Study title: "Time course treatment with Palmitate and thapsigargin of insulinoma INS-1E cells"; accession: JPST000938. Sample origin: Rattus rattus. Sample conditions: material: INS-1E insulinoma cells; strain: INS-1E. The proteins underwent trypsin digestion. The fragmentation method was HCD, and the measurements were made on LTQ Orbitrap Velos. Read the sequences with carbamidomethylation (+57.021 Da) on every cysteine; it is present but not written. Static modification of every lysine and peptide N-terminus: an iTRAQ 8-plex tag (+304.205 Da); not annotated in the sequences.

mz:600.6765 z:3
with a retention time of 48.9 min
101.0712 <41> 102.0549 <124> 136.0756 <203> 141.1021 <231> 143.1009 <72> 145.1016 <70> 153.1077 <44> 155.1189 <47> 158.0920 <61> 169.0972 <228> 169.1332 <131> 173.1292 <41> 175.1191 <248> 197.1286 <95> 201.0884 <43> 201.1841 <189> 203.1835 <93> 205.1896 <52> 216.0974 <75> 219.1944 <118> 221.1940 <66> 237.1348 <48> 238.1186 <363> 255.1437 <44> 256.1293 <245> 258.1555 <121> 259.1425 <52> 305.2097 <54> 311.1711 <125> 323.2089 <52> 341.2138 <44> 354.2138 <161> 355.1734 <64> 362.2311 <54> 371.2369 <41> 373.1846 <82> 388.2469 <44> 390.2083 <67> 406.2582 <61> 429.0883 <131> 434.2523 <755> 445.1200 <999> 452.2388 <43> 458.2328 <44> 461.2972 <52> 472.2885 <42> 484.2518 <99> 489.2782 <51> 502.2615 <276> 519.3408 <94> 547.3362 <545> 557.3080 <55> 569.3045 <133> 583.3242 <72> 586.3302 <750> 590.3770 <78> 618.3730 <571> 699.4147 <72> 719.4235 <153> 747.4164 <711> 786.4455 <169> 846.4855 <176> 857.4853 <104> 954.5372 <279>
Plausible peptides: {"ELAEVPASIPVNTR": 0.99}
Modifications: only the fixed ones
Calculated monoisotopic mass: 1799.0096 Da
Precursor error: -1.1 ppm
From protein: Leucine-rich repeat-containing protein 4B (Lrrc4b, P0CC10)
Position in protein: 78-91
Residues the ladder does not order: N12-T13
Peak assignments:
| m/z | ion |
|---|---|
| 175.1191 | y1 |
| 390.2083 | y3 |
| 489.2782 | y4 |
| 586.3302 | y5 |
| 699.4147 | y6 |
| 786.4455 | y7 |
| 857.4853 | y8 |
| 954.5372 | y9 |
| 434.2523 | b1 |
| 547.3362 | b2 |
| 618.3730 | b3 |
| 747.4164 | b4 |
| 846.4855 | b5 |
| 158.0920 | y1-NH3 |
| 258.1555 | y2-H2O |
| 259.1425 | y2-NH3 |
| 373.1846 | y3-NH3 |
| 569.3045 | y5-NH3 |
| 406.2582 | a1 |
| 519.3408 | a2 |
| 590.3770 | a3 |
| 719.4235 | a4 |
| 141.1021 | internal PA-CO |
| 169.0972 | internal PA |
| 169.1332 | internal VP-CO |
| 197.1286 | internal VP |
| 201.0884 | internal AE |
| 216.0974 | internal NT |
| 238.1186 | internal PAS-H2O |
| 256.1293 | internal PAS |
| 311.1711 | internal PVN |
| 102.0549 | imm(E) |
| 305.2097 | whole tag |